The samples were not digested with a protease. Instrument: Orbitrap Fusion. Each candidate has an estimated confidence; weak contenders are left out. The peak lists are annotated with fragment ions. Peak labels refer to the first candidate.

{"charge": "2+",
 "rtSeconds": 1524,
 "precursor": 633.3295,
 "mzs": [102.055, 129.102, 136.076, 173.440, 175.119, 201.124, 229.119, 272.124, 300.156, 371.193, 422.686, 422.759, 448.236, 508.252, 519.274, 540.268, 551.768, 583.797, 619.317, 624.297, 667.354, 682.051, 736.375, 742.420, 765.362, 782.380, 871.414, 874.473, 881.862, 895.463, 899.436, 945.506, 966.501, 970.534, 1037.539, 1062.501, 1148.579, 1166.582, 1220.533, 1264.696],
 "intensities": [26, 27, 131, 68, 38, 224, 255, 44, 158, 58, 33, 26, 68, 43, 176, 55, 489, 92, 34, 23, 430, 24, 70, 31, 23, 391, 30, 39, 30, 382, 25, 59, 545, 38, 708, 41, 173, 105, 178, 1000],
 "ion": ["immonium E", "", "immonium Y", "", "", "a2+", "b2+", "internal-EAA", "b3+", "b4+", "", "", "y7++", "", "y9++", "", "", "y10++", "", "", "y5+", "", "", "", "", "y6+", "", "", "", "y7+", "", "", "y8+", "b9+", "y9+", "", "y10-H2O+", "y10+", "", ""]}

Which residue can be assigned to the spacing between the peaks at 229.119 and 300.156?
A gap of 71.037 fits alanine (A), residue mass 71.037.

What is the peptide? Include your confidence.
1. VEAALDSRKNY [0.99]

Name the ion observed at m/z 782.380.
The peak at m/z 782.380 comes from y6+, that is, the last 6 residues (DSRKNY), charge 1+.

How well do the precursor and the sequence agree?
Error in ppm: +2.6 (calculated m/z 633.3279).

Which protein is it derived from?
Small ribosomal subunit protein mS26 (MRPS26, Q9BYN8), residues 177 to 187.

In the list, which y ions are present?
y5, y6, y7, y8, y9 and y10.